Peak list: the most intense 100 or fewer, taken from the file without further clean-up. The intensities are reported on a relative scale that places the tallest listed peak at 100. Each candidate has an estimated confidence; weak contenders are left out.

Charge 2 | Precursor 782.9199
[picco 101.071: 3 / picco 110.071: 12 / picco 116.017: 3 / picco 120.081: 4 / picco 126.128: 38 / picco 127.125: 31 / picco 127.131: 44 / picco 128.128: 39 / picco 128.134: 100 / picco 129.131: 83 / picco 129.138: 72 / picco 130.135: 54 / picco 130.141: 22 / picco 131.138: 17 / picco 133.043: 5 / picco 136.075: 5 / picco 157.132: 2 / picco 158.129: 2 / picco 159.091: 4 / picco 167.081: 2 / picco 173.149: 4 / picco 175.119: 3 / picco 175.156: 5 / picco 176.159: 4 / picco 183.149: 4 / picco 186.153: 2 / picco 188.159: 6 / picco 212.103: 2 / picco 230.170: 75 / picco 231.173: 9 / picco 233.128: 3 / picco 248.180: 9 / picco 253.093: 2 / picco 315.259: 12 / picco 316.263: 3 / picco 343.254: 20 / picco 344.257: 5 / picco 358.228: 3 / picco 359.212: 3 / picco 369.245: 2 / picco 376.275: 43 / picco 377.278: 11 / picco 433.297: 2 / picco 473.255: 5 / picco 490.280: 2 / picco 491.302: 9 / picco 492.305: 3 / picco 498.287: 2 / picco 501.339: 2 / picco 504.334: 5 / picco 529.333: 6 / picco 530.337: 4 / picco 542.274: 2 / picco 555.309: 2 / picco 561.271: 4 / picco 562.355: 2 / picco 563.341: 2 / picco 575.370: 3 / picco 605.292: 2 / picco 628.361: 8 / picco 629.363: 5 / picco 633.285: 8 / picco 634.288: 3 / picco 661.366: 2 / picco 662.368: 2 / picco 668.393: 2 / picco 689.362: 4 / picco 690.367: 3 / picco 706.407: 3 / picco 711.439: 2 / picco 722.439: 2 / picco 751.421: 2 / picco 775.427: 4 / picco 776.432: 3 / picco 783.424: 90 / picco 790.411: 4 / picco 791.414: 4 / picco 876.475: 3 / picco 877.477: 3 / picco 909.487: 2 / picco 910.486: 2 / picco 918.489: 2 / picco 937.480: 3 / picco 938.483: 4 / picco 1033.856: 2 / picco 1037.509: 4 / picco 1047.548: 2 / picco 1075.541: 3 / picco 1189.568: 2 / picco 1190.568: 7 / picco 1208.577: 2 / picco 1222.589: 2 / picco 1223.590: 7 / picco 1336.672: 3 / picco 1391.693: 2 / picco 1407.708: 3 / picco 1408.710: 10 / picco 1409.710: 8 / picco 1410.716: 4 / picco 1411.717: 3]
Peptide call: [+229.1629]-LWC[+57.0215]TFHDK[+229.1629]
Est. probability: 99%
Modified residues: a TMT 6/10/11-plex tag on the N-terminus, carbamidomethylation on C3 and a TMT 6/10/11-plex tag on K8 | Calculated mass: 1563.8274 Da | Intensity explained: 73% | Backbone bonds with an ion: 7 of 7 | Protein: Aldo-keto reductase family 1 member B1 (Akr1b1, P45376) | Protein's organism: Mus musculus | Precursor neutral mass: 1563.825 Da | Order not fixed by the main ion series: none
What each peak is: 376.275 is y1+, 491.302 is y2+, 628.361 is y3+, 775.427 is y4+, 876.475 is y5+, 1222.589 is y7+, 343.254 is b1+, 529.333 is b2+, 689.362 is b3+, 790.411 is b4+, 937.480 is b5+, 1189.568 is b7+, 315.259 is a1+, 501.339 is a2+, 661.366 is a3+, 909.487 is a5+, 110.071 is immonium H, 120.081 is immonium F, 133.043 is immonium C(cam), 159.091 is immonium W, 230.170 is tag ion, 126.128 is tag reporter, 127.125 is tag reporter, 127.131 is tag reporter, 128.128 is tag reporter, 128.134 is tag reporter, 129.131 is tag reporter, 129.138 is tag reporter, 130.135 is tag reporter, 130.141 is tag reporter, 131.138 is tag reporter, 231.173 is tag ion isotope, 316.263 is a1+ isotope, 344.257 is b1+ isotope, 377.278 is y1+ isotope, 492.305 is y2+ isotope, 530.337 is b2+ isotope, 629.363 is y3+ isotope, 690.367 is b3+ isotope, 776.432 is y4+ isotope, 791.414 is b4+ isotope, 877.477 is y5+ isotope

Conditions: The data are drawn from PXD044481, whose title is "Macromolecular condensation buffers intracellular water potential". This one is from Mus musculus. The sample: material: primary lung fibroblasts; tmt channels: control, hypoosmotic, hyperosmotic, low temperature, high temperature (duplicates) mixed in one run. Cleavage enzyme: trypsin. MS instrument: Q Exactive | fragmentation: HCD.